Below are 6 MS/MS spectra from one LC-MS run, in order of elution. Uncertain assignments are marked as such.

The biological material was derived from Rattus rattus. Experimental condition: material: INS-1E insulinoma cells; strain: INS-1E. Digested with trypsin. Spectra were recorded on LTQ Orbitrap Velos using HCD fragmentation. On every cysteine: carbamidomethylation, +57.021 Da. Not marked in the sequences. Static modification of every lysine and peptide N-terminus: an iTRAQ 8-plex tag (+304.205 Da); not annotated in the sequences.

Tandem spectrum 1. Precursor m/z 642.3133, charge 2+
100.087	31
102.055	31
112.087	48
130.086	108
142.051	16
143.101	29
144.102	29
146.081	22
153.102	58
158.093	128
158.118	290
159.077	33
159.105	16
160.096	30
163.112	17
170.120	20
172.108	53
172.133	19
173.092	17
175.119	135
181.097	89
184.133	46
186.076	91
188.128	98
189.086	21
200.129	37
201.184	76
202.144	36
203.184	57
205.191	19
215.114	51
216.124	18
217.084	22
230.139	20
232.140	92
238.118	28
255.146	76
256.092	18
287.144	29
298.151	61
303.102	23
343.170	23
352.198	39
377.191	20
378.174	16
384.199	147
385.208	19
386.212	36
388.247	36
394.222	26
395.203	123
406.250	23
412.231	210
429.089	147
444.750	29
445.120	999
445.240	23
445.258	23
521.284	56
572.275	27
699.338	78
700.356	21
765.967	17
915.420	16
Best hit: not identified

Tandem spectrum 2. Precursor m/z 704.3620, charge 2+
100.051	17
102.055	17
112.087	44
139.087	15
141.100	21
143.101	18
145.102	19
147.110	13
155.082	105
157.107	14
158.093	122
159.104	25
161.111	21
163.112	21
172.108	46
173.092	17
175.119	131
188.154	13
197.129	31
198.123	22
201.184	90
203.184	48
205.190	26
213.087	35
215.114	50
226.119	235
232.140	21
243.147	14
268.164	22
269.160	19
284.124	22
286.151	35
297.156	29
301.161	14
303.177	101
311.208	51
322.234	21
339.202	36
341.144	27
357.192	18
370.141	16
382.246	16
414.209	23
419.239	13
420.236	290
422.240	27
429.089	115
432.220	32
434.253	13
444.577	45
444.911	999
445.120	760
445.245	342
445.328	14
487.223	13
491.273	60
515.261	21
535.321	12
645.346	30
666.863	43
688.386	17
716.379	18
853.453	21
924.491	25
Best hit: DAPGALM[Oxidation]EAGR
Conf.: fairly high, 95%
Theoretical neutral mass: 1406.7131 Da | Precursor mass error: -2.6 ppm | Residues whose order the peaks leave open: P3-G4, L6-M7
Interpreted peaks:
100.051	17	unknown
102.055	17	imm. E
112.087	44	imm. R-NH3
139.087	15	unknown
141.100	21	unknown
143.101	18	unknown
145.102	19	unknown
147.110	13	unknown
155.082	105	unknown
157.107	14	y(1)-H2O
158.093	122	y(1)-NH3
159.104	25	unknown
161.111	21	unknown
163.112	21	unknown
172.108	46	unknown
173.092	17	unknown
175.119	131	y(1)
188.154	13	unknown
197.129	31	unknown
198.123	22	unknown
201.184	90	unknown
203.184	48	unknown
205.190	26	unknown
213.087	35	unknown
215.114	50	y(2)-NH3
226.119	235	unknown
232.140	21	y(2)
243.147	14	unknown
268.164	22	unknown
269.160	19	unknown
284.124	22	unknown
286.151	35	y(3)-NH3
297.156	29	unknown
301.161	14	unknown
303.177	101	y(3)
311.208	51	unknown
322.234	21	unknown
339.202	36	unknown
341.144	27	unknown
357.192	18	unknown
370.141	16	unknown
382.246	16	unknown
414.209	23	y(4)-H2O
419.239	13	unknown
420.236	290	b(1)
422.240	27	unknown
429.089	115	unknown
432.220	32	y(4)
434.253	13	unknown
444.577	45	unknown
444.911	999	unknown
445.120	760	unknown
445.245	342	unknown
445.328	14	unknown
487.223	13	unknown
491.273	60	b(2)
515.261	21	y(5)-CH4SO
535.321	12	unknown
645.346	30	b(4)
666.863	43	unknown
688.386	17	a(5)
716.379	18	b(5)
853.453	21	y(9)-CH4SO
924.491	25	y(10)-CH4SO

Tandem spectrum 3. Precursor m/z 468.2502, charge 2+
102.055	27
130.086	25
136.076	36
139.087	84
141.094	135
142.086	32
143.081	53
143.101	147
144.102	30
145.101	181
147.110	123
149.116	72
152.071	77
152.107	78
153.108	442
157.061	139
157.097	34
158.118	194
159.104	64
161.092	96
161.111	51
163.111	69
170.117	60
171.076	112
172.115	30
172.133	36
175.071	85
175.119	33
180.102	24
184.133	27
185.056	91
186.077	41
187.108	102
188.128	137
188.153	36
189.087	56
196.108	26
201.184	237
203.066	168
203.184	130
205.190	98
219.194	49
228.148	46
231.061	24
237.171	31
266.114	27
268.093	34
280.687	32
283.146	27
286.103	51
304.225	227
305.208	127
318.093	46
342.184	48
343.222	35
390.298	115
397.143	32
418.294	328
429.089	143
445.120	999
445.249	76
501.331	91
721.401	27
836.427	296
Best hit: none found

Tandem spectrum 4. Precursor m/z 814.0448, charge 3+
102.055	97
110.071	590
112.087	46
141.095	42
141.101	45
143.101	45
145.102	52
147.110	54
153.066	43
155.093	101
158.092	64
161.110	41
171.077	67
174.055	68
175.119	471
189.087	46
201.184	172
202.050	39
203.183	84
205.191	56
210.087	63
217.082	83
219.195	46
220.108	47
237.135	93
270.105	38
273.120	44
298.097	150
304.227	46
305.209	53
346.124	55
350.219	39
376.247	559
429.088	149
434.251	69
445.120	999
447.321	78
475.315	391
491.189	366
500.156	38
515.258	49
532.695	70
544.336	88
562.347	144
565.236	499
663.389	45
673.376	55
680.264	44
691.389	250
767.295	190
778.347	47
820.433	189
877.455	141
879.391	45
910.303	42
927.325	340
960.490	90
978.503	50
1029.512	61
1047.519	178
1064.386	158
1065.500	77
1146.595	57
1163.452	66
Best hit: unassigned

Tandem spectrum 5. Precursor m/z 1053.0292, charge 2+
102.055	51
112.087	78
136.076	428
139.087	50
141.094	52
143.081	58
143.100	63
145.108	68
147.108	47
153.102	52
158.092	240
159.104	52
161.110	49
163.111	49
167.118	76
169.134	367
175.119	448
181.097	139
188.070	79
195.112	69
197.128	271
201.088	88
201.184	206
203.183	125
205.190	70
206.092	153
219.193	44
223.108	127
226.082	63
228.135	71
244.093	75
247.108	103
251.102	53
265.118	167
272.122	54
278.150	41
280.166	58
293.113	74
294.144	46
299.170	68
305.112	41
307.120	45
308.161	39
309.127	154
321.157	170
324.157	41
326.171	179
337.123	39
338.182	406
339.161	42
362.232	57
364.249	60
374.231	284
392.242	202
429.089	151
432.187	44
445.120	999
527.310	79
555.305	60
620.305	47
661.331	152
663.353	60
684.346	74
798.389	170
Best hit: SYENLAAEIM[Oxidation]PVEYR
Conf.: high, 99%
Theoretical neutral mass: 2104.0454 Da | Precursor mass error: -0.7 ppm | Residues whose order the peaks leave open: L5-M10, P11-E13
Interpreted peaks:
102.055	51	imm. E
112.087	78	imm. R-NH3
136.076	428	imm. Y
139.087	50	unknown
141.094	52	unknown
143.081	58	unknown
143.100	63	unknown
145.108	68	unknown
147.108	47	unknown
153.102	52	unknown
158.092	240	y(1)-NH3
159.104	52	unknown
161.110	49	unknown
163.111	49	unknown
167.118	76	unknown
169.134	367	unknown
175.119	448	y(1)
181.097	139	unknown
188.070	79	unknown
195.112	69	unknown
197.128	271	unknown
201.088	88	unknown
201.184	206	unknown
203.183	125	unknown
205.190	70	unknown
206.092	153	unknown
219.193	44	unknown
223.108	127	unknown
226.082	63	unknown
228.135	71	unknown
244.093	75	unknown
247.108	103	unknown
251.102	53	unknown
265.118	167	unknown
272.122	54	int(AAE)
278.150	41	unknown
280.166	58	unknown
293.113	74	unknown
294.144	46	unknown
299.170	68	int(NLA)
305.112	41	unknown
307.120	45	unknown
308.161	39	int(PVE-H2O)
309.127	154	unknown
321.157	170	y(2)-NH3
324.157	41	unknown
326.171	179	int(PVE)
337.123	39	unknown
338.182	406	y(2)
339.161	42	unknown
362.232	57	unknown
364.249	60	a(1)
374.231	284	unknown
392.242	202	b(1)
429.089	151	unknown
432.187	44	unknown
445.120	999	unknown
527.310	79	a(2)
555.305	60	b(2)
620.305	47	unknown
661.331	152	unknown
663.353	60	y(5)
684.346	74	b(3)
798.389	170	b(4)

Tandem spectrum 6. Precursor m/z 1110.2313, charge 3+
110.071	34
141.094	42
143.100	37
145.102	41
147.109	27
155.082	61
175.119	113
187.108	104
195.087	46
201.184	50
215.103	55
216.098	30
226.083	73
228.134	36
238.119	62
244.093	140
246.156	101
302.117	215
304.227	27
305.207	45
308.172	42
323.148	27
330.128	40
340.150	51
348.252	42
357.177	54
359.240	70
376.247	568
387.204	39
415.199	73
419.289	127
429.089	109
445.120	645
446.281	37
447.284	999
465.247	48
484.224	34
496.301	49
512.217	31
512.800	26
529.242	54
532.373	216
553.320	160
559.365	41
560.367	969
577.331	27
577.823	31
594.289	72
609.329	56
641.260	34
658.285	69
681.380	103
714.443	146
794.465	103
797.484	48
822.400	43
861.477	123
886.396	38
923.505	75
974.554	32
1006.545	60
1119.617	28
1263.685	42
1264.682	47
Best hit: AALPGM[Oxidation]LNELDVDVNEGSLM[Oxidation]ELQGHIAR
Conf.: high, 99%
Theoretical neutral mass: 3327.6746 Da | Precursor mass error: -0.8 ppm | Residues whose order the peaks leave open: P4-G5, N8-M20
Interpreted peaks:
110.071	34	imm. H
141.094	42	unknown
143.100	37	unknown
145.102	41	unknown
147.109	27	unknown
155.082	61	int(PG)
175.119	113	y(1)
187.108	104	int(DV-CO)
195.087	46	int(GH)
201.184	50	unknown
215.103	55	int(DV)
216.098	30	int(NE-CO)
226.083	73	int(NE-H2O)
228.134	36	int(LN)
238.119	62	unknown
244.093	140	int(NE)
246.156	101	y(2)
302.117	215	int(PGM[Oxidation])
304.227	27	unknown
305.207	45	tag ion
308.172	42	int(GHI)
323.148	27	int(QGH)
330.128	40	int(DVD)
340.150	51	unknown
348.252	42	a(1)
357.177	54	int(LNE)
359.240	70	y(3)
376.247	568	b(1)
387.204	39	unknown
415.199	73	int(LPGM[Oxidation])
419.289	127	a(2)
429.089	109	unknown
445.120	645	unknown
446.281	37	unknown
447.284	999	b(2)
465.247	48	unknown
484.224	34	unknown
496.301	49	y(4)
512.217	31	unknown
512.800	26	unknown
529.242	54	int(PGM[Oxidation]LN)
532.373	216	a(3)
553.320	160	y(5)
559.365	41	unknown
560.367	969	b(3)
577.331	27	unknown
577.823	31	unknown
594.289	72	unknown
609.329	56	unknown
641.260	34	unknown
658.285	69	int(PGM[Oxidation]LNE)
681.380	103	y(6)
714.443	146	b(5)
794.465	103	y(7)
797.484	48	b(6)-CH4SO
822.400	43	unknown
861.477	123	b(6)
886.396	38	unknown
923.505	75	y(8)
974.554	32	b(7)
1006.545	60	y(9)-CH4SO
1119.617	28	y(10)-CH4SO
1263.685	42	y(12)-CH4SO
1264.682	47	y(12)-CH4SO+i